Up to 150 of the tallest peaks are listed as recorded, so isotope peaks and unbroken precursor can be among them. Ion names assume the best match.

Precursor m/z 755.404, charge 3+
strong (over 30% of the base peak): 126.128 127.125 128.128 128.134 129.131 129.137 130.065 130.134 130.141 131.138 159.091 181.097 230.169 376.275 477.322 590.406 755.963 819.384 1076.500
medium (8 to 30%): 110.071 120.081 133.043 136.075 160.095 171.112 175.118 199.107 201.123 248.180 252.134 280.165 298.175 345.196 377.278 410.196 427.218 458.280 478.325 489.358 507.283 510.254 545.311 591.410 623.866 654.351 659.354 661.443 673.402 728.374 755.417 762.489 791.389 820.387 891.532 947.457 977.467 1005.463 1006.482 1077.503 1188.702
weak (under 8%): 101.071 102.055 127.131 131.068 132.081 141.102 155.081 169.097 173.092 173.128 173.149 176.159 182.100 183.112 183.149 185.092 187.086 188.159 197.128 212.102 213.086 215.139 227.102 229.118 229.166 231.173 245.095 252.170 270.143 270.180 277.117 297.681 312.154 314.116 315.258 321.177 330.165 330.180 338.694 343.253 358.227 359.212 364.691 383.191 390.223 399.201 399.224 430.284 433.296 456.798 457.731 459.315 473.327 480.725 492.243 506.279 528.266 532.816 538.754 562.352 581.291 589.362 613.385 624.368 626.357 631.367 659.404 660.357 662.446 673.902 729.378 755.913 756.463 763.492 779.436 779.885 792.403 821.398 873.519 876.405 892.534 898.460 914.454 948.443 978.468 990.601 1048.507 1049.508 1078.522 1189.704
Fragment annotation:
376.275 y1 +K[+229.1629]
477.322 y2 +T
590.406 y3 +I
661.443 y4 +A
762.489 y5 +T
891.532 y6 +E
990.601 y7 +V
1188.702 y9 +PT
345.196 b1 +[+229.1629]-D
458.280 b2 +I
545.311 b3 +S
659.354 b4 +N
819.384 b5 +C[+57.0215]
1005.463 b6 +W
1076.500 b7 +A
459.315 y2-H2O
873.519 y6-H2O
430.284 a2
791.389 a5
977.467 a6
1048.507 a7
141.102 int(AP-CO)
155.081 int(TA-H2O)
169.097 int(AP)
171.112 int(PT-CO)
173.092 int(TA)
173.128 int(IS-CO)
181.097 int(PT-H2O)
183.112 int(IS-H2O)
197.128 int(IT-H2O)
199.107 int(PT)
201.123 int(IS)
215.139 int(IT)
229.118 int(VE)
252.134 int(APT-H2O)
270.143 int(APT)
280.165 int(PTV-H2O)
298.175 int(PTV)
312.154 int(TVE-H2O)
330.165 int(TVE)
427.218 int(PTVE)
528.266 int(PTVET)
102.055 Imm-E
133.043 Imm-C(cam)
159.091 Imm-W
230.169 tag ion
126.128 tag reporter
127.125 tag reporter
127.131 tag reporter
128.128 tag reporter
128.134 tag reporter
129.131 tag reporter
129.137 tag reporter
130.134 tag reporter
130.141 tag reporter
131.138 tag reporter
160.095 Imm-W isotope
182.100 int(PT-H2O) isotope
231.173 tag ion isotope
377.278 y1 isotope
478.325 y2 isotope
591.410 y3 isotope
660.357 b4 isotope
662.446 y4 isotope
763.492 y5 isotope
820.387 b5 isotope
892.534 y6 isotope
978.468 a6 isotope
1049.508 a7 isotope
1077.503 b7 isotope
1189.704 y9 isotope
Best candidate: [+229.1629]-DISNC[+57.0215]WAPTVETAITK[+229.1629] - high
Molecular formula: C94[13C]8H164N22[15N]2O31S | Monoisotopic mass: 2263.1924 Da | Bonds covered: 14 of 15 | Protein's organism: Mus musculus | Stretches of unproven order: P8-T9

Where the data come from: This one is from Mus musculus. Proteolysis was carried out with trypsin. Acquisition details: instrument Q Exactive Plus, fragmentation HCD.